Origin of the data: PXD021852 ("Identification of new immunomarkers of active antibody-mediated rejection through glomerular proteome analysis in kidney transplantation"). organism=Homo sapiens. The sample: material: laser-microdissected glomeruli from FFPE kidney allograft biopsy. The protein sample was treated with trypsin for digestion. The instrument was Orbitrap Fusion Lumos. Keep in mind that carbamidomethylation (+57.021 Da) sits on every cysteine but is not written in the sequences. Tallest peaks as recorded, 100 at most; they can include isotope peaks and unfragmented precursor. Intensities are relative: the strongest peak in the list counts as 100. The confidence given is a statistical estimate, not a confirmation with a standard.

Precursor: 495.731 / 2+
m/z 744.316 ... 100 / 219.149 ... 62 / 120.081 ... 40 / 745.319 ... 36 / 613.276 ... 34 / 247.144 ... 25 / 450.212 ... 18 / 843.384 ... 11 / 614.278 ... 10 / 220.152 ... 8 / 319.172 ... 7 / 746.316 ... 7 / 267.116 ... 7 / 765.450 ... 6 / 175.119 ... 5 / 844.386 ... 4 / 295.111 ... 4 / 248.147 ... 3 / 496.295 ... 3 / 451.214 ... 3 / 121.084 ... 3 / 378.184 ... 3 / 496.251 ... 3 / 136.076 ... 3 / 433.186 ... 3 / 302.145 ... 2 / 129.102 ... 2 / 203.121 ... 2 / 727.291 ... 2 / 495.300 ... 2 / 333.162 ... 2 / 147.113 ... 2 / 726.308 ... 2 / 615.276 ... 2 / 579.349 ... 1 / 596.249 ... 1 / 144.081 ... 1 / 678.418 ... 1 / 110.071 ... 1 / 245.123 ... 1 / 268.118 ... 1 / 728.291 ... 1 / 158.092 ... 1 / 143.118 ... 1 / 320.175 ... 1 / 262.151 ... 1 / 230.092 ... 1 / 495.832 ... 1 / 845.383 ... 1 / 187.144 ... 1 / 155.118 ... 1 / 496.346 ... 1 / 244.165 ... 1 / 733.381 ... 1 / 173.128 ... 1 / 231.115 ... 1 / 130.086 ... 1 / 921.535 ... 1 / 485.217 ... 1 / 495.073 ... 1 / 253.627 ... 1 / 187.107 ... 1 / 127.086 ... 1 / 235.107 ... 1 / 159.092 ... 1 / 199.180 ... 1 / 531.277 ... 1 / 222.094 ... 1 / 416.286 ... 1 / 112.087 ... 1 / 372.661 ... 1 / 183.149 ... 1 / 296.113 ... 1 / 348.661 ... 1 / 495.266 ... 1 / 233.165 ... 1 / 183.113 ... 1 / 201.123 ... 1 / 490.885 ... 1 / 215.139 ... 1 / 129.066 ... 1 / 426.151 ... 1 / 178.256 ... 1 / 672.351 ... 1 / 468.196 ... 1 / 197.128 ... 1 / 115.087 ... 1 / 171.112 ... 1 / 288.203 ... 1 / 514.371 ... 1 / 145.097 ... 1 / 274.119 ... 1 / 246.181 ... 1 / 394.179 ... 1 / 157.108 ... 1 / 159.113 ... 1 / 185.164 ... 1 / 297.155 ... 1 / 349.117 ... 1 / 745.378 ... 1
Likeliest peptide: FVMYMGSR
Match confidence: 0.99
Also possible: nothing close
PTMs: none
Molecular formula: C44H67N11O11S2
Calculated mass: 989.4463 Da
Source protein: Laminin subunit alpha-5 (LAMA5, O15230)
Protein positions: 2781-2788
Species: Homo sapiens
Fragment matches:
* 744.32 = y6+
* 219.15 = a2+
* 120.08 = Imm-F
* 745.32 = y6+ isotope
* 613.28 = y5+
* 247.14 = b2+
* 450.21 = y4+
* 843.38 = y7+
* 614.28 = y5+ isotope
* 220.15 = a2+ isotope
* 319.17 = y3+
* 746.32 = y6+ 2nd isotope
* 267.12 = int(MY-CO)
* 175.12 = y1+
* 844.39 = y7+ isotope
* 295.11 = int(MY)
* 248.15 = b2+ isotope
* 451.21 = y4+ isotope
* 121.08 = Imm-F isotope
* 378.18 = b3+
* 136.08 = Imm-Y
* 433.19 = y4-NH3+
* 302.15 = y3-NH3+
* 203.12 = int(VM-CO)
* 727.29 = y6-NH3+
* 726.31 = y6-H2O+
* 615.28 = y5+ 2nd isotope
* 596.25 = y5-NH3+
* 245.12 = y2-NH3+
* 268.12 = int(MY-CO) isotope
* 728.29 = y6-NH3+ isotope
* 158.09 = y1-NH3+
* 320.18 = y3+ isotope
* 262.15 = y2+
* 845.38 = y7+ 2nd isotope
* 231.12 = int(VM)
* 112.09 = Imm-R-NH3
* 372.66 = y6++
* 296.11 = int(MY) isotope
* 426.15 = int(MYM)
* 394.18 = int(VMY)
* 157.11 = y1-H2O+